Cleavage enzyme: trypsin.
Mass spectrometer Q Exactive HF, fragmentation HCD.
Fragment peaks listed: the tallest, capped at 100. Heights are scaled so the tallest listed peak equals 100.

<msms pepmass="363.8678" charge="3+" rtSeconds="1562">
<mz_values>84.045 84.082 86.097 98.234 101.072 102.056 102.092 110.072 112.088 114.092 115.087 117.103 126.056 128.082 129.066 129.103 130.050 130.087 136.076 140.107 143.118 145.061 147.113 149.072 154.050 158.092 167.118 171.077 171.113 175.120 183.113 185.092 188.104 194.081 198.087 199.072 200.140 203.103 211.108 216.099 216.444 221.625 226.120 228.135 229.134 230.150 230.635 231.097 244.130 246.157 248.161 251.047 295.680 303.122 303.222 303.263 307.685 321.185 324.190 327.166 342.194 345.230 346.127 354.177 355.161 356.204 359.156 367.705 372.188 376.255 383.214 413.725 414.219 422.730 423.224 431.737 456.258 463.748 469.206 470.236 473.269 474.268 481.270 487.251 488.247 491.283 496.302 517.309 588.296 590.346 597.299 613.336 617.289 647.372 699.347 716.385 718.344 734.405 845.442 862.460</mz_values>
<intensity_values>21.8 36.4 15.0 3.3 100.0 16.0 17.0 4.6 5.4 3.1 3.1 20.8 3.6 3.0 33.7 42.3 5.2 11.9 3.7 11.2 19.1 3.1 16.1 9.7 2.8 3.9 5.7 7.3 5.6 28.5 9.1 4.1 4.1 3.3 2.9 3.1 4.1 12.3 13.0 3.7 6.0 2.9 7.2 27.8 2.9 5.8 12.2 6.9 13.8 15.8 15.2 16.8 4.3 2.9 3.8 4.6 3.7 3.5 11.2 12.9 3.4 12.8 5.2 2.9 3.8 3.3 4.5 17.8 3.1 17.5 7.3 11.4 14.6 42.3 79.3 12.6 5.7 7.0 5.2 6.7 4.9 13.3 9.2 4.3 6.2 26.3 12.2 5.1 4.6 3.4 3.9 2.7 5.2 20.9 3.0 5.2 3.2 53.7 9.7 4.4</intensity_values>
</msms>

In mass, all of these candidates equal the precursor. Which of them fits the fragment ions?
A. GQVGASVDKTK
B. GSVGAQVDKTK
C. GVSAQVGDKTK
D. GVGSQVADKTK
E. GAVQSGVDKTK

E. Matches among the b and y ions: 6 for A, 10 for B, 7 for C, 4 for D and 15 for E.

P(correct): 0.99
Annotation: {"a2": 101.072, "y8-NH3++": 423.224, "y7": 734.405, "y1-H2O": 129.103, "y8-H2O++": 422.730, "immonium K-NH3": 84.082, "b2": 129.066, "b3": 228.135, "y4": 491.283, "immonium Q-NH3": 84.045, "y6": 647.372, "AV-CO internal": 143.118, "y7++": 367.705, "y3": 376.255, "y1": 147.113, "y2": 248.161, "DK internal": 244.130, "y8++": 431.737, "y1-NH3": 130.087, "y6++": 324.190, "y8-NH3": 845.442, "y9++": 481.270, "y2-H2O": 230.150, "AV internal": 171.113, "y4-H2O": 473.269, "SGVD internal": 359.156, "y8": 862.460, "y5++": 295.680, "QS-CO internal": 188.104, "a3": 200.140, "QS internal": 216.099, "y5": 590.346, "SG internal": 145.061, "VQSG internal": 372.188, "QS-H2O internal": 198.087}